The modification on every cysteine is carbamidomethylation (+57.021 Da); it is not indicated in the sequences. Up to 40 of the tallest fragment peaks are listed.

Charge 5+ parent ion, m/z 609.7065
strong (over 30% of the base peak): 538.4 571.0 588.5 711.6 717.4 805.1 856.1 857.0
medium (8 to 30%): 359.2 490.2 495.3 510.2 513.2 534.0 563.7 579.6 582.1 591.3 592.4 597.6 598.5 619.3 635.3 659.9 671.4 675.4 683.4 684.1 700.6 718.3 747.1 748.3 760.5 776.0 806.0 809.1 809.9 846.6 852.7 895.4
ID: TDK[Acetyl]VYYHHTGHIGGIKQATFEEMIAR
Estimated confidence: 55%
Runners-up: TDKVYYHHTGHIGGIK[Acetyl]QATFEEMIAR, 25%; [Acetyl]-TDKVYYHHTGHIGGIKQATFEEMIAR, 5%
Observed mass: 3043.496 Da
Labelled peaks, assuming the first:
359.2	y3
490.2	y4
619.3	y5
717.4	b19³⁺
748.3	y6
776.0	y14²⁺
805.1	b14²⁺
895.4	y7

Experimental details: Proteins were subjected to digestion with trypsin. Fragmentation was carried out by CID, with LTQ Orbitrap Elite as the instrument. Fragment masses are of low resolution, good to about 0.5 m/z.